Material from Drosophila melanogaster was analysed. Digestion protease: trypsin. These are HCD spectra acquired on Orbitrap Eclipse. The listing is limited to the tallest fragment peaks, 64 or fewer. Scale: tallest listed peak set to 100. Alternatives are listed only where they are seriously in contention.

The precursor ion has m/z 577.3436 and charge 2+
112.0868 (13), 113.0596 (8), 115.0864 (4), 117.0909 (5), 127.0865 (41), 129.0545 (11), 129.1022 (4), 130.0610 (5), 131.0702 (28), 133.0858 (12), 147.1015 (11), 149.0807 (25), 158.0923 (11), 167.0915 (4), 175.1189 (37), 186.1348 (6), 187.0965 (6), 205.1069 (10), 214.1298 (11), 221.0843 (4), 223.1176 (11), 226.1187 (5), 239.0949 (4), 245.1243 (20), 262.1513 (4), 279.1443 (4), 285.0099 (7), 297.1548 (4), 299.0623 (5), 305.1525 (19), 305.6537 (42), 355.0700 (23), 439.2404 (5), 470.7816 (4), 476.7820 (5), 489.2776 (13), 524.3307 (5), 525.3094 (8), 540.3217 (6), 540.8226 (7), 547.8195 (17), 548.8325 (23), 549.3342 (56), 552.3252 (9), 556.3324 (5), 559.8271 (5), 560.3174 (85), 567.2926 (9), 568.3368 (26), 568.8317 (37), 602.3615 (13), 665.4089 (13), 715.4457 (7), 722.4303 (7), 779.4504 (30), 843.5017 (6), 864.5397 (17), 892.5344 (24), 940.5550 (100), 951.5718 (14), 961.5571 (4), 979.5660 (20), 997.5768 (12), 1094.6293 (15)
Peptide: [+57.0215]-RPQILGGLSR, more likely than not
Fragment matches: 940.5550 (y9); 568.8317 (p-NH3++); 175.1189 (y1); 779.4504 (b7); 568.3368 (p-H2O++); 892.5344 (b8); 979.5660 (b9); 245.1243 (y2-NH3); 864.5397 (a8); 951.5718 (a9); 665.4089 (b5); 602.3615 (y6); 489.2776 (y5); 112.0868 (imm R-NH3); 214.1298 (b1); 158.0923 (y1-NH3); 552.3252 (b4); 715.4457 (y7); 722.4303 (b6); 843.5017 (y8); 186.1348 (a1); 524.3307 (a4); 226.1187 (internal PQ); 439.2404 (b3); 262.1513 (y2); 470.7816 (y9++); 961.5571 (b9-H2O)